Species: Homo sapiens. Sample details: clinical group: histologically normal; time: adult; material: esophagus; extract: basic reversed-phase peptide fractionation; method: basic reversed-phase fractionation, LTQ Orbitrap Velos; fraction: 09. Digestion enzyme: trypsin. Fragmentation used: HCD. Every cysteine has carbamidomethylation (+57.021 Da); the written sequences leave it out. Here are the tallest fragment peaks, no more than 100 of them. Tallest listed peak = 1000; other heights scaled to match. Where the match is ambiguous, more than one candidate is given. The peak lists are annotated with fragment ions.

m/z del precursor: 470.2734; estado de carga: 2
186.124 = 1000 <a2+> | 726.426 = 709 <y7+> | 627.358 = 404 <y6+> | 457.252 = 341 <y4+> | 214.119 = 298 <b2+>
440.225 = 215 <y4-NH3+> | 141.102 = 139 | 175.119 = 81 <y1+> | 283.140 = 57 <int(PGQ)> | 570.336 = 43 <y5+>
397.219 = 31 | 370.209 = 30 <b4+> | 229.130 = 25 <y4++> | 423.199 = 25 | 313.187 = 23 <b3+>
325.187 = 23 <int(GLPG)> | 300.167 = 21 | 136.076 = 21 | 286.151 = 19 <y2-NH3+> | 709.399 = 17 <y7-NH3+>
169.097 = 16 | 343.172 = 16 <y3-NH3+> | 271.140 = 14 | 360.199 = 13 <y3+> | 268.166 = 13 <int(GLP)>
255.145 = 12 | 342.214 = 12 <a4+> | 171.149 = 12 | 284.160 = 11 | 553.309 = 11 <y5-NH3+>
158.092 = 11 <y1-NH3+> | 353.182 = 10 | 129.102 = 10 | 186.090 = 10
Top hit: (carb)-GIVGLPGQR - 0.95
PTMs: carbamylation on the N-terminus
Explained intensity: 91%
Neutral mass: 938.532 Da
Residues the ladder does not order: G1-I2, G7-Q8